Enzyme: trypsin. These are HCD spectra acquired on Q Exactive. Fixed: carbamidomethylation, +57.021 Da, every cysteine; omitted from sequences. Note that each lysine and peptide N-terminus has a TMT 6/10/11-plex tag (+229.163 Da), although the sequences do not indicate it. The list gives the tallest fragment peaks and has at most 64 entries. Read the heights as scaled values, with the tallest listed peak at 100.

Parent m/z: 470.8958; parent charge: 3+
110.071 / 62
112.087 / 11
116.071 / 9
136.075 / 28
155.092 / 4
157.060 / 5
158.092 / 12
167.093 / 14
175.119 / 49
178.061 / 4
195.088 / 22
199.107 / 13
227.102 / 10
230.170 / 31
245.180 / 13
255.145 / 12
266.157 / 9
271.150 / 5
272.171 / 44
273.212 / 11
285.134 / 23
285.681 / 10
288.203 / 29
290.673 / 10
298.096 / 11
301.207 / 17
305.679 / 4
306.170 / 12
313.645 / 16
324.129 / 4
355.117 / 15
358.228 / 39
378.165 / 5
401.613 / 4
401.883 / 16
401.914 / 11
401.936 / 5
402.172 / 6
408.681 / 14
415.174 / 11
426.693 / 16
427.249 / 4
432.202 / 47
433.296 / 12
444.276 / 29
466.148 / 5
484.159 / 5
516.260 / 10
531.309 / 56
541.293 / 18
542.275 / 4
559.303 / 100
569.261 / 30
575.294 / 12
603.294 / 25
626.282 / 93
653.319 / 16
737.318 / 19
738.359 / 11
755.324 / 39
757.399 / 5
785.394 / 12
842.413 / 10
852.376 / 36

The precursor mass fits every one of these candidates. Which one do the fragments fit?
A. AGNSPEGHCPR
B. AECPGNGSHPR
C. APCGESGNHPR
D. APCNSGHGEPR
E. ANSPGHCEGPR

AGNSPEGHCPR, choice A.

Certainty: firm
Peak identities: 175.119 y1, 272.171 y2, 432.202 y3, 569.261 y4, 285.134 y4 2+, 626.282 y5, 313.645 y5 2+, 755.324 y6, 378.165 y6 2+, 852.376 y7, 426.693 y7 2+, 301.207 b1, 358.228 b2, 559.303 b4, 785.394 b6, 842.413 b7, 158.092 y1-NH3, 255.145 y2-NH3, 415.174 y3-NH3, 737.318 y6-H2O, 541.293 b4-H2O, 542.275 b4-NH3, 273.212 a1, 444.276 a3, 531.309 a4, 757.399 a6, 167.093 int GH-CO, 195.088 int GH, 199.107 int PE-CO, 227.102 int PE, 298.096 int HC, 324.129 int EGH, 355.117 int GHC, 484.159 int EGHC, 110.071 immonium H, 112.087 immonium R-NH3, 230.170 intact tag